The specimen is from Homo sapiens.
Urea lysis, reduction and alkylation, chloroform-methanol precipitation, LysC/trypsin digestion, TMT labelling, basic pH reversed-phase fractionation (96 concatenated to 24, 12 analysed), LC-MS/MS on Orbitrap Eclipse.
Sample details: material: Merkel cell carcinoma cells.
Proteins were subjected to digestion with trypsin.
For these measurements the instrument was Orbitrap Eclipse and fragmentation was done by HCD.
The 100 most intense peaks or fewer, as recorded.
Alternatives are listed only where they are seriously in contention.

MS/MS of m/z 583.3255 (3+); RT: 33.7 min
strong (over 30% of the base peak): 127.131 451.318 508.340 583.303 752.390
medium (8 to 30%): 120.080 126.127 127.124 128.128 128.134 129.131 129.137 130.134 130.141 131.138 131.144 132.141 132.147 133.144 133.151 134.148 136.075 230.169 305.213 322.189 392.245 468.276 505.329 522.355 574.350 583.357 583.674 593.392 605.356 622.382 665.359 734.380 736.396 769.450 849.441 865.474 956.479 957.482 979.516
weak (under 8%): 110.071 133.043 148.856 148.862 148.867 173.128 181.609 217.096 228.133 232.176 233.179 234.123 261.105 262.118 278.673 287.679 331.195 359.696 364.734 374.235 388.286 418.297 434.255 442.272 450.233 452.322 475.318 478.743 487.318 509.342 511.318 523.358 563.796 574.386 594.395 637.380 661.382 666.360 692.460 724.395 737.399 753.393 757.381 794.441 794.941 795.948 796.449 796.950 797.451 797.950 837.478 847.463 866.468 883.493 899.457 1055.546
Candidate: (+304.21)-SLC(+57.02)SLNFNGK(+304.21)
ID confidence: 99%
Alternative assignments: -
Modified residues: a TMTpro tag on the N-terminus, carbamidomethylation on C3 and a TMTpro tag on K10
Calculated mass: 1746.9584 Da
Share of listed intensity explained: 60%
Protein: Lethal(3)malignant brain tumor-like protein 4 (L3MBTL4, Q8NA19)
Position in protein: 440-449
Measured neutral mass: 1746.955 Da
Order taken from the database: none
Marked peaks: y_2 = 508.340 | b_4 = 752.390 | tag reporter = 127.131 | y_1 = 451.318 | tag reporter = 128.128 | tag reporter = 127.124 | tag reporter = 130.134 | tag reporter = 126.127 | tag reporter = 128.134 | y_3 = 622.382 | b_3 = 665.359 | tag reporter = 129.131 | tag reporter = 131.144 | tag reporter = 129.137 | b_4-H2O = 734.380 | tag reporter = 132.141 | tag reporter = 132.147 | Imm-F = 120.080 | tag reporter = 130.141 | tag reporter = 133.151 | b_2 = 505.329 | tag reporter = 134.148 | tag reporter = 131.138 | tag reporter = 133.144 | b_1 = 392.245 | intact tag = 305.213 | b_6 = 979.516 | y_3-NH3 = 605.356 | b_5 = 865.474 | y_4 = 769.450 | internal NF-CO = 234.123 | a_4 = 724.395 | a_5 = 837.478 | y_5 = 883.493 | internal NF = 262.118 | Imm-C(cam) = 133.043 | y_2 iso1 = 509.342 | internal LN = 228.133 | b_4 iso1 = 753.393 | b_3 iso1 = 666.360 | b_5-H2O = 847.463 | y_1 iso1 = 452.322 | b_2-H2O = 487.318